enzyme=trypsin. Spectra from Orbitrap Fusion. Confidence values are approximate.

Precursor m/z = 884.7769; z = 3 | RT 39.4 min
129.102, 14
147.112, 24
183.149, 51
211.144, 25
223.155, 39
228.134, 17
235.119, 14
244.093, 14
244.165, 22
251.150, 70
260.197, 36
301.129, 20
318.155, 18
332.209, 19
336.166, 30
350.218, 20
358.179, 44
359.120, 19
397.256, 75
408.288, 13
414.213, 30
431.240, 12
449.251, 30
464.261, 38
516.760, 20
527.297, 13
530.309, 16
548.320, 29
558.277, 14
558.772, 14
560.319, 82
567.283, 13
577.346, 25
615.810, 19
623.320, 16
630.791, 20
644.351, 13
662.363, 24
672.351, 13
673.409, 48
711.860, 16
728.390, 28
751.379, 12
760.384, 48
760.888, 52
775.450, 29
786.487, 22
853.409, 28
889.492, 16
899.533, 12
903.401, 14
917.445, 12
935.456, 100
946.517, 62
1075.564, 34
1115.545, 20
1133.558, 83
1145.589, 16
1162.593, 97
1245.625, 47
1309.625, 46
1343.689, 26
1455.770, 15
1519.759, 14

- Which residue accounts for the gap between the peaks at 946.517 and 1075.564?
  Here the gap is 129.047, a match for glutamate (E) with its residue mass of 129.043.

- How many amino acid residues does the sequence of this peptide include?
  22 residues in total.

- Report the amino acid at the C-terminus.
  Lysine (K).

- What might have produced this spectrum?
  TPHLVNLNEDPLM[Oxidation]SEC[Carbamidomethyl]LLYHIK
P(correct): 99%

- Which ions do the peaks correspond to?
  129.102 → y_1-H2O
147.112 → y_1
183.149 → internal PL-CO
211.144 → internal PL
223.155 → internal HL-CO
228.134 → internal NL
235.119 → internal PH
244.093 → internal NE
251.150 → internal HL
260.197 → y_2
301.129 → internal YH
318.155 → b_3-H2O
336.166 → b_3
350.218 → internal HLV
358.179 → internal PLM[Oxidation]
359.120 → internal NED
397.256 → y_3
414.213 → internal LYH
431.240 → b_4-H2O
449.251 → b_4
464.261 → internal HLVN
527.297 → internal LLYH
530.309 → b_5-H2O
548.320 → b_5
558.277 → b_10-H2O++
558.772 → b_10-NH3++
560.319 → y_4
567.283 → b_10++
615.810 → b_11++
644.351 → b_6-H2O
662.363 → b_6
672.351 → b_12++
673.409 → y_5
711.860 → y_11++
728.390 → y_12-CH4SO++
751.379 → y_12-H2O++
760.384 → y_12++
760.888 → y_12++ isotope
775.450 → b_7
786.487 → y_6
889.492 → b_8
946.517 → y_7
1075.564 → y_8
1115.545 → b_10-H2O
1133.558 → b_10
1162.593 → y_9
1245.625 → y_10-CH4SO
1309.625 → y_10
1343.689 → b_12
1455.770 → y_12-CH4SO
1519.759 → y_12

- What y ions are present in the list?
  y1, y2, y3, y4, y5, y6, y7, y8, y9, y10, y11 and y12.

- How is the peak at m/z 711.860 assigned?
  That's y_11++ at m/z 711.860, in other words the last 11 residues (LMSECLLYHIK), charge 2+.

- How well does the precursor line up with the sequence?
  Expected m/z 884.7769; deviation 0.0 ppm.

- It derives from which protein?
  Kinesin-like protein KIF1C (KIF1C, O43896), residues 498 to 519.